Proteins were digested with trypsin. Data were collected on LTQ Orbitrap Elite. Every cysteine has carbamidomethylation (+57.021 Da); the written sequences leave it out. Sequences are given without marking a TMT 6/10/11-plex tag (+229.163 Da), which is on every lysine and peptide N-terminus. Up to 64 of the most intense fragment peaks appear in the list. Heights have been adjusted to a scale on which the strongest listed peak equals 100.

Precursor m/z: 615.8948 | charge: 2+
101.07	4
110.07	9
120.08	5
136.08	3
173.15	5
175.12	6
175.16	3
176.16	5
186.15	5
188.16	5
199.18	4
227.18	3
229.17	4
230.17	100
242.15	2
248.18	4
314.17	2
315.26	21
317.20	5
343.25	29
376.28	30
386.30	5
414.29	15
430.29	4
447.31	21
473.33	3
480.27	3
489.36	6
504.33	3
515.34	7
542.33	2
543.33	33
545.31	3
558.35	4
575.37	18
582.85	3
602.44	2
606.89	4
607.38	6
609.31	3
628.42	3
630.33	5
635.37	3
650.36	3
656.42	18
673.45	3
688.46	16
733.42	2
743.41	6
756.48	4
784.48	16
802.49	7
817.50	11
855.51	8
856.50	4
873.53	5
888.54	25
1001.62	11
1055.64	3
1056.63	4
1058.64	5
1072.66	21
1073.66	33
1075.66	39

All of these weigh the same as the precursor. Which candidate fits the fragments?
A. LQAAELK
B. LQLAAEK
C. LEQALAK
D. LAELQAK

Option D.

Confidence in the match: 0.99
Fragment ions:
376.28  y1
447.31  y2
575.37  y3
688.46  y4
817.50  y5
888.54  y6
343.25  b1
414.29  b2
543.33  b3
656.42  b4
784.48  b5
855.51  b6
430.29  y2-17
558.35  y3-17
315.26  a1
386.30  a2
515.34  a3
628.42  a4
756.48  a5
606.89  precursor-18^2
607.38  precursor-17^2
242.15  internal-LQ
314.17  internal-AEL
101.07  imm. Q
230.17  tag ion